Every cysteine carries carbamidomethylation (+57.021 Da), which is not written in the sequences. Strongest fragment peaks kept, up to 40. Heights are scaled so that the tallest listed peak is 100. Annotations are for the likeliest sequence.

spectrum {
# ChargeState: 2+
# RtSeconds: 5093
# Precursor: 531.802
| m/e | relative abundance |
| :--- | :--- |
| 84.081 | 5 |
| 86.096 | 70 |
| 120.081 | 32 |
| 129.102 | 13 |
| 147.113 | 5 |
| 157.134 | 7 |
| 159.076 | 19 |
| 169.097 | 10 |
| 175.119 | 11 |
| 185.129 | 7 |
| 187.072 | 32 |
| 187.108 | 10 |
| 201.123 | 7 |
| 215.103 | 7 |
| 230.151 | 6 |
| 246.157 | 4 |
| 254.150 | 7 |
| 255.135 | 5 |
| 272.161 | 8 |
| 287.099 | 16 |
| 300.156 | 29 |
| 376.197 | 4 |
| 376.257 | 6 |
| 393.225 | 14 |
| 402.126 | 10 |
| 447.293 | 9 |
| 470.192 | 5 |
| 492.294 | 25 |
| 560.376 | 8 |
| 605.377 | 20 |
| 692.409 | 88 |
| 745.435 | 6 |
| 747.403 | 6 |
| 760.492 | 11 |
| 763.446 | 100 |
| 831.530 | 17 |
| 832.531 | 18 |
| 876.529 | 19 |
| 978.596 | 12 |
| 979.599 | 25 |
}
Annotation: 86.096 = imm. L/I, 120.081 = imm. F, 157.134 = AL-CO internal, 159.076 = a2, 175.119 = y1, 185.129 = AL internal, 187.072 = b2, 201.123 = SL internal, 246.157 = y2, 272.161 = a3, 300.156 = b3, 376.197 = y3-NH3, 393.225 = y3, 492.294 = y4, 605.377 = y5, 692.409 = y6, 745.435 = y7-H2O, 763.446 = y7, 876.529 = y8
Peptide: DALASLVFAR (confident, 99%)
Modified residues: none | Monoisotopic mass: 1061.5869 Da | Protein's organism: Toxoplasma gondii | Observed mass: 1061.589 Da | Order not shown by the fragments: D1-A2
Likely also present: VDGNDLFASLLATKK, charge 3, m/z 531.29; its peaks: 147.113 = y1, 215.103 = b2, 376.257 = y3, 447.293 = y4, 560.376 = y5, 760.492 = y7, 831.530 = y8, 978.596 = y9

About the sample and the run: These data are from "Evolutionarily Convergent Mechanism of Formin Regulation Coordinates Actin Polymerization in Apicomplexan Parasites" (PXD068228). The sample was taken from Toxoplasma gondii ME49. Experimental condition: strain: ME49; extract: in-gel tryptic digest. The protease here was trypsin. Data were collected on Orbitrap Eclipse.